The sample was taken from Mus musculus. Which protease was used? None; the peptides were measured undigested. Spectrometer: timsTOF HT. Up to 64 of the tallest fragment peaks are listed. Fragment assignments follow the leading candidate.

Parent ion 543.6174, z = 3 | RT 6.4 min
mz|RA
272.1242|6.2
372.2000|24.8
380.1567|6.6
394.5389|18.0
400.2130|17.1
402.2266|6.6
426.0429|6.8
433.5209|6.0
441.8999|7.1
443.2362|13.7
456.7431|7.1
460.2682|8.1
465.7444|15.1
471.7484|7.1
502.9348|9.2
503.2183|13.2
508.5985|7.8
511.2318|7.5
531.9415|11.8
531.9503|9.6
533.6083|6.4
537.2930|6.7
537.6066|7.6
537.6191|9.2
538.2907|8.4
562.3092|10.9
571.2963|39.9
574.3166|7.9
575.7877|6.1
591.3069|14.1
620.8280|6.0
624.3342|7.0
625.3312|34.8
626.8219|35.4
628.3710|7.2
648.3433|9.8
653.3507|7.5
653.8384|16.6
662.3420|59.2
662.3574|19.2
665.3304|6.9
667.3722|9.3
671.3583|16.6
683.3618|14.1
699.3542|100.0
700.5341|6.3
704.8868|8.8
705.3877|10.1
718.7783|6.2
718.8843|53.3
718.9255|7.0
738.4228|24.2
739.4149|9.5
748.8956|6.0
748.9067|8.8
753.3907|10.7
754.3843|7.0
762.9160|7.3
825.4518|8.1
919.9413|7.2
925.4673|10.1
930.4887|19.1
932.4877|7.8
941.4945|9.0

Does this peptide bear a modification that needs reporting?
No.

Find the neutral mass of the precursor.
Mass (neutral) 1627.830 Da, computed as (m/z − 1.00728) × 3.

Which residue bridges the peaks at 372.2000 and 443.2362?
The spacing comes out at 71.0362. That corresponds to alanine (A), residue mass 71.0371.

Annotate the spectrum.
  705.3877 y7
  930.4887 y9 +PQ
  465.7444 y9²⁺
  372.2000 b3 +RSQ
  443.2362 b4 +A
  571.2963 b5 +Q
  699.3542 b6 +Q
  591.3069 b10²⁺
  626.8219 b11²⁺ +A
  662.3420 b12²⁺ +A
  718.8843 b13²⁺ +L
  456.7431 y9-H2O²⁺
  653.8384 b12-NH3²⁺
  753.3907 b14-H2O²⁺
  671.3583 a6
  537.6191 parent-H2O³⁺
  272.1242 int EAA
  625.3312 int PQKEAA

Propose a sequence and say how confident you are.
RSQAQQPQKEAALSS
Conf.: 0.99

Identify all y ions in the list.
y7 and y9.

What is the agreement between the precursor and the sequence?
Calculation gives m/z 543.6165, hence an error of +1.6 ppm.

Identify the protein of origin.
Protein LSM12 (Lsm12, Q9D0R8), residues 181 to 195.